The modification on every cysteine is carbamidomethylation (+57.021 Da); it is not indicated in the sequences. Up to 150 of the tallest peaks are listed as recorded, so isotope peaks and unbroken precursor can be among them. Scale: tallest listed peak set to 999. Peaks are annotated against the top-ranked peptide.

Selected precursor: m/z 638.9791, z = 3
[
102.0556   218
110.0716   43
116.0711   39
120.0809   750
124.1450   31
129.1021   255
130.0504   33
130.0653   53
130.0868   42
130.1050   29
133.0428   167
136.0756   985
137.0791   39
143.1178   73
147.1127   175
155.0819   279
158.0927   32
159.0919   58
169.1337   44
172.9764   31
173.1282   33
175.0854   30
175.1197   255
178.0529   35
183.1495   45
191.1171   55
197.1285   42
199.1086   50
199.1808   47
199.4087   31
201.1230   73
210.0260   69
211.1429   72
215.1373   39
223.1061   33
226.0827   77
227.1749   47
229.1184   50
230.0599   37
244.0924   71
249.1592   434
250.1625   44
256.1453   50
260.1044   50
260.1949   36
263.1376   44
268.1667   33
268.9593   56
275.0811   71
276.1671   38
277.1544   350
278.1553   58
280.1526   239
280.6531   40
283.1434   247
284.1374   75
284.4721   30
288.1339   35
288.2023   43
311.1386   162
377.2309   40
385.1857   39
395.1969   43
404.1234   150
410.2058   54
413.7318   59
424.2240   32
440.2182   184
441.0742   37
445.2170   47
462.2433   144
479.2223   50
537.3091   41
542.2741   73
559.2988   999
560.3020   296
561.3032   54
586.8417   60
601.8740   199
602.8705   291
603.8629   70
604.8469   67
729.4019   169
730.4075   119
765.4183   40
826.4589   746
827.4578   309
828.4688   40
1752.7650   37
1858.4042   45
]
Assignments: {"102.0556": "immonium E", "120.0809": "immonium F", "133.0428": "immonium C(cam)", "136.0756": "immonium Y", "137.0791": "immonium Y isotope", "155.0819": "int PG", "158.0927": "y1-NH3", "159.0919": "immonium W", "175.1197": "y1", "183.1495": "int LP-CO", "211.1429": "int LP", "226.0827": "int NE-H2O", "244.0924": "int NE", "249.1592": "a2", "250.1625": "a2 isotope", "256.1453": "int PW-CO", "260.1044": "int VC", "268.1667": "int PGL", "275.0811": "int CN", "276.1671": "y2", "277.1544": "b2", "278.1553": "b2 isotope", "280.1526": "y4++", "280.6531": "y4++ isotope", "283.1434": "int YF-CO", "284.1374": "int PW", "288.1339": "int WT", "311.1386": "int YF", "385.1857": "int PWT", "404.1234": "int CNE", "410.2058": "int YFV", "413.7318": "y7++", "424.2240": "int LYF", "440.2182": "b3", "445.2170": "y3-NH3", "462.2433": "y3", "542.2741": "y4-NH3", "559.2988": "y4", "560.3020": "y4 isotope", "561.3032": "y4 2nd isotope", "729.4019": "y6", "730.4075": "y6 isotope", "826.4589": "y7", "827.4578": "y7 isotope"}
Top hit: YLYFVCNEPGLPWTR
Reliability: 99%
Modified residues: only the fixed ones; Formula: C91H127N21O23S; Calculated mass: 1913.9134 Da; Share of listed intensity explained: 75%; Cleavages seen: 8 of 14; From protein: Radial spoke head protein 6 homolog A (RSPH6A, Q9H0K4); Precursor neutral mass: 1913.915 Da

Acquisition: Species: Homo sapiens. Sample conditions: material: ejaculated spermatozoa. The peptides come from proteins digested with trypsin. Fragmentation was carried out by HCD.